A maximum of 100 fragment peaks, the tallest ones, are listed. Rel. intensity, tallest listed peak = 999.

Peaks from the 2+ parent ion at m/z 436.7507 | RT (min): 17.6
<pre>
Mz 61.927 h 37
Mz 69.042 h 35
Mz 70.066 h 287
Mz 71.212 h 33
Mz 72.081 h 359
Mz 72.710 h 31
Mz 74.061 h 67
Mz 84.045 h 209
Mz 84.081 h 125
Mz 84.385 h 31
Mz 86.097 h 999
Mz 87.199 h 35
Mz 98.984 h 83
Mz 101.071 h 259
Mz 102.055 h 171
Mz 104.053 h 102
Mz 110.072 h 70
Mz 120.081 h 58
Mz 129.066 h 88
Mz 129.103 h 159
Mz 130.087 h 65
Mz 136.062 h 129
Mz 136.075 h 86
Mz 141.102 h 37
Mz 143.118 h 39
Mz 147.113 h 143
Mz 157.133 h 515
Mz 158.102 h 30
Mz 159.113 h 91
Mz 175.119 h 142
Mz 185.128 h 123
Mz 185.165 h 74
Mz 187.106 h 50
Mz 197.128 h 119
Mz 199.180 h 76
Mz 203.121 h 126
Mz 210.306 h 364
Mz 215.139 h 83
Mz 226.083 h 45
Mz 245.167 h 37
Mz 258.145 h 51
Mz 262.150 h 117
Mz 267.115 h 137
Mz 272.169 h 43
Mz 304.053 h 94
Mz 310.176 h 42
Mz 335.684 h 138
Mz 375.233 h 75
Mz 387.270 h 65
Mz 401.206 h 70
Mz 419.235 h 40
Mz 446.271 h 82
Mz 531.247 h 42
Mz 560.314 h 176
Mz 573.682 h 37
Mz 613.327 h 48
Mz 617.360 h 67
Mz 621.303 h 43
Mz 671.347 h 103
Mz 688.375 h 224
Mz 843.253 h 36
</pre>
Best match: AIQNALSR
Chance of being right: 99%
Other candidates: none
Chemical formula: C36H65N13O12; Calculated mass: 871.4876 Da; Intensity explained: 43%; Bonds covered: 6 of 7; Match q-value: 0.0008
Fragment matches: 86.097 imm. L/I, 157.133 a2, 101.071 imm. Q, 688.375 y6, 84.045 imm. Q-NH3, 560.314 y5, 175.119 y1, 335.684 y6-H2O++, 185.128 b2, 262.150 y2, 671.347 y6-NH3, 446.271 y4, 375.233 y3

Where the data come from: The sample was taken from Toxoplasma gondii. The digest was prepared with trypsin. The instrument was Q Exactive HF.